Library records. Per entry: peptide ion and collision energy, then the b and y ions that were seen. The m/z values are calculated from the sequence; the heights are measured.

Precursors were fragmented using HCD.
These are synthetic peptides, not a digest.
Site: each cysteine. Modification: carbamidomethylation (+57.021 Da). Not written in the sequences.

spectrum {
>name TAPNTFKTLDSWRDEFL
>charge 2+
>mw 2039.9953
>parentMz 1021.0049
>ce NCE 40
ProductMz | intensity % | label
---: | ---: | ---:
132.102 | 4 | y1
173.092 | 9 | b2
279.170 | 5 | y2
679.341 | 12 | y5
865.420 | 12 | y6
952.452 | 100 | y7
1067.479 | 37 | y8
1180.563 | 36 | y9
1281.611 | 73 | y10
1409.706 | 48 | y11
1556.774 | 23 | y12
1657.822 | 8 | y13
1771.865 | 7 | y14
}

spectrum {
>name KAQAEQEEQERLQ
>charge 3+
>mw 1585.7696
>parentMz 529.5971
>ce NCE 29
ProductMz | intensity % | label
---: | ---: | ---:
147.076 | 51 | y1
164.603 | 1 | b3++
200.139 | 14 | b2
260.160 | 21 | y2
264.642 | 10 | b5++
273.156 | 4 | y4++
328.198 | 42 | b3
328.672 | 29 | b6++
337.185 | 17 | y5++
393.193 | 31 | b7++
399.235 | 38 | b4
401.706 | 6 | y6++
416.262 | 43 | y3
457.714 | 14 | b8++
466.228 | 5 | y7++
521.744 | 7 | b9++
528.278 | 63 | b5
530.257 | 5 | y8++
545.304 | 100 | y4
586.265 | 5 | b10++
594.778 | 1 | y9++
630.297 | 1 | y10++
656.336 | 61 | b6
664.315 | 21 | b11++
673.363 | 98 | y5
694.326 | 1 | y11++
720.857 | 16 | b12++
785.379 | 46 | b7
802.405 | 31 | y6
914.421 | 14 | b8
931.448 | 12 | y7
1042.480 | 2 | b9
1059.506 | 1 | y8
}

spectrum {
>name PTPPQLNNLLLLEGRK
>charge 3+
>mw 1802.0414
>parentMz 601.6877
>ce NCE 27
ProductMz | intensity % | label
---: | ---: | ---:
147.113 | 8 | y1
199.108 | 20 | b2
301.685 | 3 | y5++
358.227 | 4 | y6++
360.235 | 4 | y3
489.278 | 9 | y4
602.362 | 78 | y5
715.446 | 19 | y6
754.451 | 18 | y13++
802.978 | 100 | y14++
828.530 | 8 | y7
853.502 | 5 | y15++
862.442 | 4 | b8
}